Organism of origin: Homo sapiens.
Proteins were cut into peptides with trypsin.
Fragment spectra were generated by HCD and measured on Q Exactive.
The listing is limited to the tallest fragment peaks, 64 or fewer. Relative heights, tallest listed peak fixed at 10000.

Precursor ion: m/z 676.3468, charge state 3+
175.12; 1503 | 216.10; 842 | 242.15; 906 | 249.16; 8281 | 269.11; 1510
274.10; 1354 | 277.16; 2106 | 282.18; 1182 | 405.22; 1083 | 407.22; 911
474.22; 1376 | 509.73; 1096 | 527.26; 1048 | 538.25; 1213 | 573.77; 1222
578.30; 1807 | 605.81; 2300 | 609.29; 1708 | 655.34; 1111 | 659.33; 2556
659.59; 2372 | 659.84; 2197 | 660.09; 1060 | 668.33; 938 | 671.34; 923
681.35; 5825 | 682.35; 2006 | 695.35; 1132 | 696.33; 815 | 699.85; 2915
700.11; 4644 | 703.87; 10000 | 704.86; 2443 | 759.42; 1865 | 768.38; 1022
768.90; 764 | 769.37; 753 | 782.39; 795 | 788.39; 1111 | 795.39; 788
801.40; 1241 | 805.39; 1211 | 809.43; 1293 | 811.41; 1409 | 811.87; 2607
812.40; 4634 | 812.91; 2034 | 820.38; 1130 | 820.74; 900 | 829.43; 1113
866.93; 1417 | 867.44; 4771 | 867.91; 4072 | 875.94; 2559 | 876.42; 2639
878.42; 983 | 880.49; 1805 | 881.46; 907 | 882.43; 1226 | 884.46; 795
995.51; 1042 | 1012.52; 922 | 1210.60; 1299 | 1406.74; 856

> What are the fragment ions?
175.12 = y1; 249.16 = a2; 277.16 = b2; 405.22 = b3; 605.81 = y11^2+; 655.34 = y12^2+; 681.35 = y6; 695.35 = y13-NH3^2+; 703.87 = y13^2+; 768.38 = y14^2+; 801.40 = b15^2+; 809.43 = y7; 866.93 = y16-H2O^2+; 867.44 = y16-NH3^2+; 875.94 = y16^2+; 880.49 = y8; 995.51 = y9; 1210.60 = y11; 1406.74 = y13

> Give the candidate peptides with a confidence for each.
YIQSEPVSQDAKPTGHNR (near certain)

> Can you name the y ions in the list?
y1, y6, y7, y8, y9, y11, y12, y13, y14 and y16.

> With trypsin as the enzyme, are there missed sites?
No, none.